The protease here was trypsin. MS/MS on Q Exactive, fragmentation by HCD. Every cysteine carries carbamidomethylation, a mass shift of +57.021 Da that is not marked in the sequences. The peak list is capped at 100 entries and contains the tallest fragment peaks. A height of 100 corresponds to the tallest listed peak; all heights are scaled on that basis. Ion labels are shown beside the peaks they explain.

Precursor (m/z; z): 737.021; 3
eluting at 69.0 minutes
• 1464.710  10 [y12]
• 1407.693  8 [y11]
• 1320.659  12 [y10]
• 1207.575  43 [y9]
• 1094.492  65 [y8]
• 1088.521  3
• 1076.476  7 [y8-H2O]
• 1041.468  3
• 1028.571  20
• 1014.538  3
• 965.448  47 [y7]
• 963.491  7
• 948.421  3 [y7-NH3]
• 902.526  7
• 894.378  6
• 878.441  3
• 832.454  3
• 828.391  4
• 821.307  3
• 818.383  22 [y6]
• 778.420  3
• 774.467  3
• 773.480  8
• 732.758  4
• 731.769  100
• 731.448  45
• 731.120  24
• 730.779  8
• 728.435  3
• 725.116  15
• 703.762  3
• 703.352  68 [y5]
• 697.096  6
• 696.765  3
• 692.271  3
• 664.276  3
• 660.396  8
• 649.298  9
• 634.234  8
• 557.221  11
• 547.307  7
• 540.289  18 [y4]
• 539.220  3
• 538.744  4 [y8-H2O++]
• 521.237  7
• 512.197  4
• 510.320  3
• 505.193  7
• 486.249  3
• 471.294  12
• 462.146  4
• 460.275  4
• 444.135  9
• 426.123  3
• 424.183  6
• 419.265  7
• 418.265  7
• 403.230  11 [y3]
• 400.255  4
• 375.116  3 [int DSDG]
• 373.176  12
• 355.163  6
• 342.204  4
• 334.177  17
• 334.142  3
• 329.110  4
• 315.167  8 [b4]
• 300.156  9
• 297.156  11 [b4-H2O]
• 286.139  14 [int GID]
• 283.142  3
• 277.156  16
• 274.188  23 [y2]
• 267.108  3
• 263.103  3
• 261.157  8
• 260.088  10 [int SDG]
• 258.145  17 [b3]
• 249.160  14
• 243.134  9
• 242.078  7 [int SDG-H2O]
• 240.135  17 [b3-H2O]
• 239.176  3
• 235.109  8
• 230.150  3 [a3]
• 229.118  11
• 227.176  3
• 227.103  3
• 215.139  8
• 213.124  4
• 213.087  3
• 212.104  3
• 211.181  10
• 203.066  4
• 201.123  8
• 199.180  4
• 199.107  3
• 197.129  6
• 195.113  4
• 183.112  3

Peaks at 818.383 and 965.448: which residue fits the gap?
Between the peaks lies a gap of 147.065, matching phenylalanine (F), for which the residue mass is 147.068.

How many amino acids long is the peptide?
20 amino acid residues.

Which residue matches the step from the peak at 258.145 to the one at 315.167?
Peak-to-peak difference 57.022; matches glycine (G), residue mass 57.021.

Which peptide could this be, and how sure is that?
  GISGIDSDGSLLEFDYHEVR, 0.99

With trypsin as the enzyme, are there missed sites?
No.

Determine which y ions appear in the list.
y2, y3, y4, y5, y6, y7, y8, y9, y10, y11 and y12.

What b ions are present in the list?
b3 and b4.

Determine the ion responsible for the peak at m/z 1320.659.
The signal at m/z 1320.659 corresponds to y10, namely the last 10 residues (LLEFDYHEVR), charge 1+.